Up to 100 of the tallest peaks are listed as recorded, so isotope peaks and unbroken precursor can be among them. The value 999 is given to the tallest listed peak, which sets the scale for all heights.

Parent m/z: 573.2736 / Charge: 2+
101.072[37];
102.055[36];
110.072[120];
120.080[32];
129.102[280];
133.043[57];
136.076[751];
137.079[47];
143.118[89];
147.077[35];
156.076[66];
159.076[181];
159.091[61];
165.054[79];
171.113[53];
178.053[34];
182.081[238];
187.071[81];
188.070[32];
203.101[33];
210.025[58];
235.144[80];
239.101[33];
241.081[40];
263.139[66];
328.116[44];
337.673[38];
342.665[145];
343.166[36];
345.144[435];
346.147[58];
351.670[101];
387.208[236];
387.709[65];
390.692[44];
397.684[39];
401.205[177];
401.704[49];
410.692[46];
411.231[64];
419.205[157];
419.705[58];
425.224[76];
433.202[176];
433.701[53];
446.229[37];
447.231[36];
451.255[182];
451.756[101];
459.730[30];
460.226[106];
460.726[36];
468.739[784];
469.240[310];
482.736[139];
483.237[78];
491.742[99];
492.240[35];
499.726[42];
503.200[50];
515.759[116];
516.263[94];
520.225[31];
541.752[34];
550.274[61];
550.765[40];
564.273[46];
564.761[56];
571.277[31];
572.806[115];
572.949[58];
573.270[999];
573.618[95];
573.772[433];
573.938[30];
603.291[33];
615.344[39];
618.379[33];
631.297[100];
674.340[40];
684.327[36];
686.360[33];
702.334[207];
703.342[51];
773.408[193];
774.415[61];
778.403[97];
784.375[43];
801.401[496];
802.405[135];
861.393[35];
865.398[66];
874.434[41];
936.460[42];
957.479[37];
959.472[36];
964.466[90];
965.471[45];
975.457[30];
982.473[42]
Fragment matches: 573.270 [p^2]; 136.076 [Imm-Y]; 801.401 [b7]; 345.144 [y2]; 573.772 [p^2 iso1]; 182.081 [y1]; 702.334 [b6]; 773.408 [a7]; 159.076 [a2]; 401.205 [b7^2]; 342.665 [b6-H2O^2]; 482.736 [b8^2]; 802.405 [b7 iso1]; 515.759 [y8^2]; 351.670 [b6^2]; 631.297 [b5]; 516.263 [y8^2 iso1]; 964.466 [b8]; 143.118 [internal AV-CO]; 187.071 [b2]; 235.144 [internal VY-CO]; 483.237 [b8^2 iso1]; 263.139 [internal VY]; 774.415 [a7 iso1]; 346.147 [y2 iso1]; 133.043 [Imm-C(cam)]; 564.761 [p-NH3^2]; 171.113 [internal AV]; 703.342 [b6 iso1]; 503.200 [b4]; 401.704 [b7^2 iso1]; 137.079 [Imm-Y iso1]; 564.273 [p-H2O^2]; 965.471 [b8 iso1]; 784.375 [b7-NH3]; 674.340 [a6]; 684.327 [b6-H2O]; 343.166 [b6-H2O^2 iso1]; 959.472 [y7]
Ranked matches:
* DAC[Carbamidomethyl]RKAVYY	0.99
Formula: C50H76N14O15S | Share of listed intensity explained: 56% | Cleavages seen: 7 of 8 | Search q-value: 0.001 | Source protein: Ubiquitin carboxyl-terminal hydrolase 5 (USP5, P45974) | Location: 671-679 | Species: Homo sapiens | Termini: one end was not made by the enzyme

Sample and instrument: In terms of species, the sample is from Homo sapiens. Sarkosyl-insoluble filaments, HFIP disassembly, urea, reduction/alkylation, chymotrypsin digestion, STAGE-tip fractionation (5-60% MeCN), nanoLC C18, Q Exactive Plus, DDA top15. The protein sample was treated with chymotrypsin for digestion. Tandem mass spectra were obtained on Q Exactive Plus by means of HCD fragmentation.